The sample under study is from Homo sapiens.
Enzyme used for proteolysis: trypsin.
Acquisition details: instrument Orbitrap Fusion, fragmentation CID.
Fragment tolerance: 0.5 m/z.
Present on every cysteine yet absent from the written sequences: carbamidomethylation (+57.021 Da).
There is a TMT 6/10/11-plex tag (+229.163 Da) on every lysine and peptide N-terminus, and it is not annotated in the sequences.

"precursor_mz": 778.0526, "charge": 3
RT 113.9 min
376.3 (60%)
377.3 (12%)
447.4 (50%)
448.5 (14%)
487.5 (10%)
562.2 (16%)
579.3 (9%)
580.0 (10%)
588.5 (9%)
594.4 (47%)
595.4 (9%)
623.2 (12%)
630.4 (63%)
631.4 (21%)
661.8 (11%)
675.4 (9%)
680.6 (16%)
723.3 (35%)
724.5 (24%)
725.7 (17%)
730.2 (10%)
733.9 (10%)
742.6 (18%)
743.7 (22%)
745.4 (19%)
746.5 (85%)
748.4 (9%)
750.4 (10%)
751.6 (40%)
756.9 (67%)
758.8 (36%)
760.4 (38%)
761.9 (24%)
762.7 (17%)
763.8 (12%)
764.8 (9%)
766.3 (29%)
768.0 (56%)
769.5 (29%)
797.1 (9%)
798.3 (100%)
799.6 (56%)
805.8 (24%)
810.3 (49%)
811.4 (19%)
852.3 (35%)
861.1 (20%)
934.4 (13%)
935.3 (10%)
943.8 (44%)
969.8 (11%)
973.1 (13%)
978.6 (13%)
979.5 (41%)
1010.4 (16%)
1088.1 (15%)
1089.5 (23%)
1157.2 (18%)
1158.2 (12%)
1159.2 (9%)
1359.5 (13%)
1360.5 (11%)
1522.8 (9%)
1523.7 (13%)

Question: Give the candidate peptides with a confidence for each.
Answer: LSAEPAPDFSDYSEM[+15.9949]AK [confident, 99%]

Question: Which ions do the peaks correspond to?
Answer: 376.3 = y1; 377.3 = y1 iso1; 447.4 = y2; 448.5 = y2 iso1; 487.5 = y6²⁺; 579.3 = b9²⁺ or y8-H2O²⁺; 588.5 = y8²⁺; 594.4 = y3; 595.4 = y3 iso1; 623.2 = b10²⁺; 630.4 = b4; 631.4 = b4 iso1; 661.8 = y9²⁺; 680.6 = b11²⁺; 723.3 = y4; 761.9 = b12²⁺; 768.0 = y11²⁺; 798.3 = b6; 805.8 = b13²⁺; 810.3 = y5; 811.4 = y5 iso1; 852.3 = y13²⁺; 861.1 = b14-H2O²⁺; 943.8 = b15²⁺; 1010.4 = b8; 1359.5 = b11; 1360.5 = b11 iso1; 1522.8 = b12

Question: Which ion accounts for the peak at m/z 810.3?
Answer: The peak at m/z 810.3 belongs to y5, i.e. the last 5 residues (SEMAK), charge 1+.